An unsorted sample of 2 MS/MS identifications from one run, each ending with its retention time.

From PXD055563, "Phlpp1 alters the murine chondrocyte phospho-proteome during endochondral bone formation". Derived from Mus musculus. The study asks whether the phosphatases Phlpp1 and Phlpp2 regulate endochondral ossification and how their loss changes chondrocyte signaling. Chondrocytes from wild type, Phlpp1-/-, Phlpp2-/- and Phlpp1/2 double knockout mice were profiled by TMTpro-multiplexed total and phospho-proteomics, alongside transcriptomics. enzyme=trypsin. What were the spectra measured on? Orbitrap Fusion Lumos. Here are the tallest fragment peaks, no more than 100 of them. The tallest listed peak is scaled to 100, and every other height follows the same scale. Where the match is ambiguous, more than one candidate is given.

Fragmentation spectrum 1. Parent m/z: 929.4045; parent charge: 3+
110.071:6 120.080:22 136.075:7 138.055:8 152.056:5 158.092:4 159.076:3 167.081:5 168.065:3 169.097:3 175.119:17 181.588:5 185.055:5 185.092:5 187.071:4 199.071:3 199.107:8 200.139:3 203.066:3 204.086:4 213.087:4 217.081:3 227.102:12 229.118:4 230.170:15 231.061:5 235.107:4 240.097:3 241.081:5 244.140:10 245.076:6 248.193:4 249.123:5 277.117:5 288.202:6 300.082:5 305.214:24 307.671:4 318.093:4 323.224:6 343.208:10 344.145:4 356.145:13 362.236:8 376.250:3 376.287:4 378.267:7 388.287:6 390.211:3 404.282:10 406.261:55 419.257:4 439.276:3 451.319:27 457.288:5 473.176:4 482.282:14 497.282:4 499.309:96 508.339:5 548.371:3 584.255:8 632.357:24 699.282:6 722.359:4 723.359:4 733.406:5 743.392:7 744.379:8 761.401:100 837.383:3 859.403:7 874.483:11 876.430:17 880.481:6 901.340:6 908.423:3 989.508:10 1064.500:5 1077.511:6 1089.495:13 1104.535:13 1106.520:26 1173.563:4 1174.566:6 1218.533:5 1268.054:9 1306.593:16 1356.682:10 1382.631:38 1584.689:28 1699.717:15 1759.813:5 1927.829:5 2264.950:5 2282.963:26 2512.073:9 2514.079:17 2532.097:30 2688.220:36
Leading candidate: [TMTpro]-TPEELDDSDFETEDFDVRS[Phospho]R
How sure: 99%
Alternative assignments: none
Peak identities: 175.119 -> y1; 406.261 -> b1; 632.357 -> b3; 761.401 -> b4; 874.483 -> b5; 989.508 -> b6; 1104.535 -> b7; 1306.593 -> b9; 1927.829 -> b14; 158.092 -> y1-NH3; 244.140 -> y2-H3PO4; 499.309 -> y4-H3PO4; 307.671 -> y5-H3PO4^2; 876.430 -> y7-H3PO4; 1106.520 -> y9-H3PO4; 1382.631 -> y11-H3PO4; 1584.689 -> y13-H3PO4; 1699.717 -> y14-H3PO4; 2282.963 -> y19-H3PO4; 743.392 -> b4-H2O; 1173.563 -> b8-H2O; 378.267 -> a1; 733.406 -> a4; 185.055 -> DS-H2O internal; 199.107 -> PE-CO internal; 203.066 -> DS internal; 217.081 -> ED-CO internal; 227.102 -> PE internal; 229.118 -> LD internal; 231.061 -> DD internal; 245.076 -> ED internal; 249.123 -> FE-CO internal; 277.117 -> FE internal; 300.082 -> DDS-H2O internal; 318.093 -> DDS internal; 344.145 -> LDD internal; 356.145 -> PEE internal; 584.255 -> PEELD internal; 699.282 -> PEELDD internal; 120.080 -> imm. F; 305.214 -> tag ion; 1174.566 -> b8-H2O+i
RT (min): 85.4

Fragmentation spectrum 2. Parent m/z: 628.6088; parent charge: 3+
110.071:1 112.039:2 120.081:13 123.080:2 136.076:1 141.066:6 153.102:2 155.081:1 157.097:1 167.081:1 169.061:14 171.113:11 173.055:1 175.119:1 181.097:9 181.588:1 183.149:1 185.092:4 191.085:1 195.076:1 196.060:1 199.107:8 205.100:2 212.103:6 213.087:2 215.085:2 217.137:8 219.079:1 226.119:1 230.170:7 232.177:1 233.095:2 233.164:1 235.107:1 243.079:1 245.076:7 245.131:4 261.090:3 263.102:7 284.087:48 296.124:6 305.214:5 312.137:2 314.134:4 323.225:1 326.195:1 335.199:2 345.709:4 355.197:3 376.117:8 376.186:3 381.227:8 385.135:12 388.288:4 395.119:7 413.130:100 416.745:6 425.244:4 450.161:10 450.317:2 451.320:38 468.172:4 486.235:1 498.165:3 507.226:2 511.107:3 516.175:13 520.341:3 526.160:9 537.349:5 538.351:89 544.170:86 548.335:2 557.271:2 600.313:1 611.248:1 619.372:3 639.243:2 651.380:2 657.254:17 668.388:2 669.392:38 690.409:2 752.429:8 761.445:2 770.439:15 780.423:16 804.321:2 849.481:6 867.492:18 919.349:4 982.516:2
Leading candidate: [Acetyl]-S[Phospho]GDEMIFDPTMSK[TMTpro]
How sure: 99%
Alternative assignments: none
Peak identities: 451.320 -> y1; 538.351 -> y2; 669.392 -> y3; 335.199 -> y3^2; 770.439 -> y4; 867.492 -> y5; 982.516 -> y6; 511.107 -> b4; 520.341 -> y2-H2O; 651.380 -> y3-H2O; 326.195 -> y3-H2O^2; 752.429 -> y4-H2O; 849.481 -> y5-H2O; 425.244 -> y5-H2O^2; 169.061 -> b2-H3PO4; 284.087 -> b3-H3PO4; 413.130 -> b4-H3PO4; 544.170 -> b5-H3PO4; 657.254 -> b6-H3PO4; 804.321 -> b7-H3PO4; 919.349 -> b8-H3PO4; 171.113 -> PT-CO internal; 173.055 -> GD internal; 181.097 -> PT-H2O internal; 185.092 -> DP-CO internal; 191.085 -> MS-CO internal; 199.107 -> PT internal; 205.100 -> TM-CO internal; 213.087 -> DP internal; 215.085 -> TM-H2O internal; 217.137 -> MI-CO internal; 219.079 -> MS internal; 233.095 -> TM internal; 235.107 -> FD-CO internal; 243.079 -> EM-H2O internal; 245.076 -> DE internal; 245.131 -> MI internal; 261.090 -> EM internal; 263.102 -> FD internal; 296.124 -> DPT-H2O internal; 314.134 -> DPT internal; 376.117 -> DEM internal; 376.186 -> IFD internal; 507.226 -> MIFD internal; 120.081 -> imm. F; 305.214 -> tag ion
RT (min): 107.7